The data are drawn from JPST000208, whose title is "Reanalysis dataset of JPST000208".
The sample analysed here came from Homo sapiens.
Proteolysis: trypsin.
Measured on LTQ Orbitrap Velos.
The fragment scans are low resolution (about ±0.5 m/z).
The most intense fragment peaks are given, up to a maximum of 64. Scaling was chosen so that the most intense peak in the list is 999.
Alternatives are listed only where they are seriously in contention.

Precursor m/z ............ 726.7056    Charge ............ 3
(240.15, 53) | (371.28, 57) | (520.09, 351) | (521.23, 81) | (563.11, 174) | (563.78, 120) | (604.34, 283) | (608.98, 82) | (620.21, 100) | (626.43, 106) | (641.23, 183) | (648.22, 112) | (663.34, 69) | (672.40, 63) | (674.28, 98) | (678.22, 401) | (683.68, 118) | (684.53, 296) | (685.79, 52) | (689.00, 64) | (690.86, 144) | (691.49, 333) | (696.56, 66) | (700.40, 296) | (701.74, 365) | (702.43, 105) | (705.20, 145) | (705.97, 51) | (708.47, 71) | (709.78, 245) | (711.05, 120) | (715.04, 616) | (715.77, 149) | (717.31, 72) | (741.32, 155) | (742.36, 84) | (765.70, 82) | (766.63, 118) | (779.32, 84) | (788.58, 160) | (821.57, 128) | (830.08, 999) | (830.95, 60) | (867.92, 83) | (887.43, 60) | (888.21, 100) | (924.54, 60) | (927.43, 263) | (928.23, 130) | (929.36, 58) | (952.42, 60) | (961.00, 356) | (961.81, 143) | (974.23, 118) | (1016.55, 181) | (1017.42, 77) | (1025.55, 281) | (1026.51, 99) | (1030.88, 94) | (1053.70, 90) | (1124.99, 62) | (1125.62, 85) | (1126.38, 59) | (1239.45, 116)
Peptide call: KEFDKKYNPTWHC[Carbamidomethyl]IVGR - 99%
Mods: carbamidomethylation on C13 | Calculated mass: 2177.0840 Da | Precursor mass error: +5.0 ppm | Matched intensity: 53% | Neutral mass: 2177.095 Da
Fragment ions: 240.15: b2-H2O; 371.28: y6²⁺; 520.09: b4; 521.23: b4 13C; 563.11: y9²⁺; 604.34: y5; 620.21: y10²⁺ or a5; 626.43: b10²⁺; 641.23: y15³⁺; 648.22: b5; 678.22: y16-H2O³⁺; 701.74: y11²⁺; 741.32: y6; 742.36: y6 13C; 765.70: y12²⁺; 830.08: y13²⁺; 867.92: b13²⁺; 887.43: y14²⁺; 924.54: b14²⁺; 927.43: y7; 928.23: y7 13C; 961.00: y15²⁺; 974.23: b15²⁺; 1016.55: y16-H2O²⁺; 1025.55: y16²⁺; 1125.62: y9; 1239.45: y10